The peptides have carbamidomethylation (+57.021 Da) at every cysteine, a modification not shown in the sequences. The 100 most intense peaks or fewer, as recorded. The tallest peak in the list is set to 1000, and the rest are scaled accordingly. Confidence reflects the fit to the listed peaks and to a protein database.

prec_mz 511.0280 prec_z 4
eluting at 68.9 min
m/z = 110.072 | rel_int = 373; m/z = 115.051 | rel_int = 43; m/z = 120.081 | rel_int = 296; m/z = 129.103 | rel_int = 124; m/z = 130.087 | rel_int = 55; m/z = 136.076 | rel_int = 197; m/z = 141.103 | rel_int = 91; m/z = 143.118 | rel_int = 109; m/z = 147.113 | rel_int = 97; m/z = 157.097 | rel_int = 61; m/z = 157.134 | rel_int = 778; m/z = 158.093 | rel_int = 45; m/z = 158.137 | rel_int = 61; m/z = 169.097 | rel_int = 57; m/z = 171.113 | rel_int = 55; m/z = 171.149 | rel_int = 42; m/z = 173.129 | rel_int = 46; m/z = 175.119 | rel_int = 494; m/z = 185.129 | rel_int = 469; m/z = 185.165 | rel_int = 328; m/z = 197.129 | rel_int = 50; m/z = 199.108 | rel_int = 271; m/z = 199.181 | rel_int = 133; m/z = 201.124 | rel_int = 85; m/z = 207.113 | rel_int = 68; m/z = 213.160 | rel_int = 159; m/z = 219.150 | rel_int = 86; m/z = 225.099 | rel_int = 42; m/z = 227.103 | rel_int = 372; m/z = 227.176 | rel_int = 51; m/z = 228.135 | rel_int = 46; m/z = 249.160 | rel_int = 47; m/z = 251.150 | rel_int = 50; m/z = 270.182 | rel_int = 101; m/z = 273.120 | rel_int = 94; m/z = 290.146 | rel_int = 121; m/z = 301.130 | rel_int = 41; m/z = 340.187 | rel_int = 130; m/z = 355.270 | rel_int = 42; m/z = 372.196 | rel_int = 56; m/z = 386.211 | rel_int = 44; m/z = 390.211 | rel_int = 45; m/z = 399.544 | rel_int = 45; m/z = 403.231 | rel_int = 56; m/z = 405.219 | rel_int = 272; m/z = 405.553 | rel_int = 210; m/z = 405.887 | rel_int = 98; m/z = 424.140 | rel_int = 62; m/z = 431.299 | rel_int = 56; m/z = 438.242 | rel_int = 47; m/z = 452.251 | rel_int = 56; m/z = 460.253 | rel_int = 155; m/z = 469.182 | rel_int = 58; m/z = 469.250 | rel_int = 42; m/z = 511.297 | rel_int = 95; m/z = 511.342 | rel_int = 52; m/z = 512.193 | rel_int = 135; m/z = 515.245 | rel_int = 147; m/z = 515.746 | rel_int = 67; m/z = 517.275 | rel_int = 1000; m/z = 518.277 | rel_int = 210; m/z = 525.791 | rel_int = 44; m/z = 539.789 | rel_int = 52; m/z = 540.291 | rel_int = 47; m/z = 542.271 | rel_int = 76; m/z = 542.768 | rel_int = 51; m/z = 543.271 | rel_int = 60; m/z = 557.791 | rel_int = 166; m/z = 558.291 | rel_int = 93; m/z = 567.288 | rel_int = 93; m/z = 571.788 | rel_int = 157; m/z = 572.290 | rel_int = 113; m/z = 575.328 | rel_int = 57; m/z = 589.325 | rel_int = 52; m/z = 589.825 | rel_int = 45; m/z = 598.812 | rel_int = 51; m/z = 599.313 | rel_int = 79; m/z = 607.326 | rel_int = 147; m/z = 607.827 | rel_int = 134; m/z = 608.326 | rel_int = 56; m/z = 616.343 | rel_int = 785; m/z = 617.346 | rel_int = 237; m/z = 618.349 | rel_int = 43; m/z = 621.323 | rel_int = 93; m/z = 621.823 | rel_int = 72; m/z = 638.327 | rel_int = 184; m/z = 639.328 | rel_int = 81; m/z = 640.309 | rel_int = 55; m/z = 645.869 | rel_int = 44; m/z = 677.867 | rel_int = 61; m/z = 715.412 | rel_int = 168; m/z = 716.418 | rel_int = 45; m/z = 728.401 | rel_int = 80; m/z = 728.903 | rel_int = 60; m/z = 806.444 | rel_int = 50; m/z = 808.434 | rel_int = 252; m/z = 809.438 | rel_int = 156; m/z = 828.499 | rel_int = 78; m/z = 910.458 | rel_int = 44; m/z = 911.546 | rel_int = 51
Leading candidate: IAPELYHK[+114.0429]M[+15.9949]LVVGGIDR
ID confidence: 0.99
Close rivals: none in contention
Chemical formula: C91H149N25O26S
Theoretical neutral mass: 2040.0826 Da
Precursor mass error: +0.1 ppm
Explained intensity: 59%
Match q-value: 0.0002
Protein: Lysine--tRNA ligase (KARS1, Q15046)
Residues: 298-314
Precursor neutral mass: 2040.083 Da
Stretches of unproven order: I1-A2, P3-Y6, H7-M9
Assignments: 110.072 = immonium H | 115.051 = internal GG | 129.103 = internal VG-CO | 136.076 = immonium Y | 141.103 = internal AP-CO | 143.118 = internal GI-CO | 157.097 = internal VG | 157.134 = a2 | 158.093 = y1-NH3 | 158.137 = a2 isotope | 169.097 = internal AP | 171.113 = internal GI | 175.119 = y1 | 185.129 = b2 | 185.165 = internal LV-CO | 199.108 = internal PE-CO | 213.160 = internal LV | 227.103 = internal PE | 228.135 = internal GGI | 273.120 = y2-NH3 | 290.146 = y2 | 301.130 = internal YH | 340.187 = internal PEL | 403.231 = y3 | 452.251 = y11^3 | 460.253 = y4 | 517.275 = y5 | 518.277 = y5 isotope | 543.271 = internal YHK[+114.0429] | 599.313 = y6-NH3 | 616.343 = y6 | 617.346 = y6 isotope | 618.349 = y6 2nd isotope | 640.309 = internal PELYH | 645.869 = y11-CH4SO^2 | 677.867 = y11^2 | 715.412 = y7 | 716.418 = y7 isotope | 828.499 = y8

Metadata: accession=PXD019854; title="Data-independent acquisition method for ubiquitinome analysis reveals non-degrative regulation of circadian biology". Biological source: Homo sapiens. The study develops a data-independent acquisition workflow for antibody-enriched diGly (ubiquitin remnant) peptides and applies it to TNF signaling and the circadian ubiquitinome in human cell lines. Sample conditions: strain: U2OS; material: cells; treatment: MG132 (proteasome inhibitor); dose: 10 µM; time: 4 h; medium: DMEM with 10% fetal bovine serum; extract: diGly (K-ε-GG) antibody enrichment; fraction: pool P1. For digestion, trypsin was used. Instrument = Q Exactive; fragmentation = HCD.